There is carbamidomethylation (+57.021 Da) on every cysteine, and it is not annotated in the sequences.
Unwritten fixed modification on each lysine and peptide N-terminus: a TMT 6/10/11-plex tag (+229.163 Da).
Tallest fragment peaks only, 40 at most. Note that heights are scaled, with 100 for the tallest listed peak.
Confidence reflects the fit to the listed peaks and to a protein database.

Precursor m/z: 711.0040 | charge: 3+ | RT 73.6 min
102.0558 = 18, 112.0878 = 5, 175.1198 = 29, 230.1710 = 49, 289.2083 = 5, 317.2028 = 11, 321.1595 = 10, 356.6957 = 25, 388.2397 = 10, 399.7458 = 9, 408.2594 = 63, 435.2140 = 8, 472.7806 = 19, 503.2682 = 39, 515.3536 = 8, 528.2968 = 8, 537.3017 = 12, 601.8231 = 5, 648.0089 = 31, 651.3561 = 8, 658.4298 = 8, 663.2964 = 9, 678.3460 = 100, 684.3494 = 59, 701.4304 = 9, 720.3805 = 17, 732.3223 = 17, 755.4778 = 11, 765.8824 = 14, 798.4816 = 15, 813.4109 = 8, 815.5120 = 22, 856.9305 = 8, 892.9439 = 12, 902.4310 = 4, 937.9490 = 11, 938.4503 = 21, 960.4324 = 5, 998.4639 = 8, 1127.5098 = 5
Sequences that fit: {"SADCS(ph)VEEEPWKR": "secure, 99%"}
Modified residues: phosphorylation on S5
Molecular formula: C82[13C]8H142N21[15N]2O32PS
Error: +2.0 ppm
Source protein: Excitatory amino acid transporter 2 (Slc1a2, P43006)
Location: 558-570
Taxon: Mus musculus
Marked peaks:
102.0558 = 18 E immonium, 112.0878 = 5 R-NH3 immonium, 175.1198 = 29 y1, 230.1710 = 49 tag ion, 289.2083 = 5 a1, 317.2028 = 11 b1, 321.1595 = 10 unknown, 356.6957 = 25 unknown, 388.2397 = 10 b2, 399.7458 = 9 y4-NH3^2, 408.2594 = 63 y4^2, 435.2140 = 8 unknown, 472.7806 = 19 y5^2, 503.2682 = 39 b3, 515.3536 = 8 y2-NH3, 528.2968 = 8 y6-H2O^2, 537.3017 = 12 y6^2, 601.8231 = 5 y7^2, 648.0089 = 31 unknown, 651.3561 = 8 y8^2, 658.4298 = 8 unknown, 663.2964 = 9 b4, 678.3460 = 100 parent-H3PO4^3, 684.3494 = 59 unknown, 701.4304 = 9 y3-NH3, 720.3805 = 17 unknown, 732.3223 = 17 b5-H3PO4, 755.4778 = 11 unknown, 765.8824 = 14 y10-H3PO4^2, 798.4816 = 15 y4-NH3, 813.4109 = 8 unknown, 815.5120 = 22 y4, 856.9305 = 8 unknown, 892.9439 = 12 unknown, 902.4310 = 4 unknown, 937.9490 = 11 unknown, 938.4503 = 21 unknown, 960.4324 = 5 b7-H3PO4, 998.4639 = 8 unknown, 1127.5098 = 5 unknown

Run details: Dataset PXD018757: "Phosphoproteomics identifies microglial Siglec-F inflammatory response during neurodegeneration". The sample material stems from Mus musculus. Sample details: method: TMT labelled, phosphopeptide enrichment, LC-MS/MS. Protein digestion was performed with trypsin. Fragmented by HCD.